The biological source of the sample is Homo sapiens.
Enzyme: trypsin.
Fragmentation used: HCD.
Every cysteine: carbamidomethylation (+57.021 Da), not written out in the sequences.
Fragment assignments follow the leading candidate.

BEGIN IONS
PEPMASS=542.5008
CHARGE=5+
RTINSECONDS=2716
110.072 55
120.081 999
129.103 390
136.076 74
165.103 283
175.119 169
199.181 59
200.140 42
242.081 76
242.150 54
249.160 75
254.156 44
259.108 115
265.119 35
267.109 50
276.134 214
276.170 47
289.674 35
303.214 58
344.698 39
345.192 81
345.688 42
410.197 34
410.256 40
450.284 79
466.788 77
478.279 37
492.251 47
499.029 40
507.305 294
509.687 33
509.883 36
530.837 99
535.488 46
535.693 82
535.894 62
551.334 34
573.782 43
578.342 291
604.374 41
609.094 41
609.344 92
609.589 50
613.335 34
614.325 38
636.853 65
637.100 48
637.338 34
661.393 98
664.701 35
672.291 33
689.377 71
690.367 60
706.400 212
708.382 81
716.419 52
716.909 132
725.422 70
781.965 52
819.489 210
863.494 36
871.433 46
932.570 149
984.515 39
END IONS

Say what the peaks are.
175.119: y1
303.214: y2
450.284: y3
507.305: y4
254.156: y4²⁺
578.342: y5
289.674: y5²⁺
706.400: y6
819.489: y7
932.570: y8
466.788: y8²⁺
530.837: y9²⁺
604.374: y10²⁺
661.393: y11²⁺
725.422: y12²⁺
781.965: y13²⁺
863.494: y14²⁺
664.701: y16³⁺
276.134: b2
492.251: b8²⁺
573.782: b9²⁺
689.377: y6-NH3
345.192: y6-NH3²⁺
716.909: y12-NH3²⁺
259.108: b2-NH3
200.140: internal AK
242.150: internal IQ
267.109: internal EH
276.170: internal FK
110.072: imm H
120.081: imm F
136.076: imm Y

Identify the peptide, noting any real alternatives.
- FQAKLEHEYIQNFKILQAGFKR, 99%

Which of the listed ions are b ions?
b2, b8 and b9.

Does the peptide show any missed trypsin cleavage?
The chain stayed uncut after K4, K14 and K21, which makes 3.

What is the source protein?
Microtubule-associated protein RP/EB family member 1 (MAPRE1, Q15691), residues 63 to 84.

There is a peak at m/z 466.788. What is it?
The ion observed at m/z 466.788 is y8²⁺. It represents the last 8 residues (ILQAGFKR), charge 2+.